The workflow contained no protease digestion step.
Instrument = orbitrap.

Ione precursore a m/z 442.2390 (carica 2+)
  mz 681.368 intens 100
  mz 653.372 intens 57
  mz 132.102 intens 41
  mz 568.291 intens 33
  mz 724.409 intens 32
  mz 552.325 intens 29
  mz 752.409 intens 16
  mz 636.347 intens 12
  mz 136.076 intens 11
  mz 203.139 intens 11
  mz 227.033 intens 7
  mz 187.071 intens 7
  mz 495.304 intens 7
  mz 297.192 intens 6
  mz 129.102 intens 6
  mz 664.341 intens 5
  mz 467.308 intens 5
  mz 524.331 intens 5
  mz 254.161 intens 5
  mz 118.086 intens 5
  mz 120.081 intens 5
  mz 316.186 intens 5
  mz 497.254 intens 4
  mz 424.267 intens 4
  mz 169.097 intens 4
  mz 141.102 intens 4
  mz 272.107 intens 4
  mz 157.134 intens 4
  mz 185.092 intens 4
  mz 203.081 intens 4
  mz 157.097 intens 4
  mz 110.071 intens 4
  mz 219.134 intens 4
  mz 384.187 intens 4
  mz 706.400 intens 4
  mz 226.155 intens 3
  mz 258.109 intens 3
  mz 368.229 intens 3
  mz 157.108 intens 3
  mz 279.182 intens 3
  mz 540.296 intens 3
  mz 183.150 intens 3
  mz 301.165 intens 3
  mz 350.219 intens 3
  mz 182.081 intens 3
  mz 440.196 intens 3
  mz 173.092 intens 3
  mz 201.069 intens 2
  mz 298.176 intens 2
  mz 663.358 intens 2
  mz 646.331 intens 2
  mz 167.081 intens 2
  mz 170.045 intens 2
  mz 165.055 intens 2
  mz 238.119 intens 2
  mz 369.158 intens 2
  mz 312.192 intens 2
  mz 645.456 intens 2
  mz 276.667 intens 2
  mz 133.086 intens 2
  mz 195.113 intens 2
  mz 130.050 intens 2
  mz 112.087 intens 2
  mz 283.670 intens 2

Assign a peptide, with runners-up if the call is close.
KPAPCAPSL
Conf.: 0.99
Not ruled out: nothing close

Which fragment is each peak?
132.102: y1
219.134: y2
316.186: y3
226.155: b2
297.192: b3
497.254: b5
568.291: b6
298.176: y3-H2O
279.182: b3-H2O
540.296: a6
Further peaks fit a co-eluting peptide: RPLGAGEAL (2+, m/z 442.25): y2 203.139, b2 254.161, b4 424.267, b5 495.304, b6 552.325, b7 681.368, b8 752.409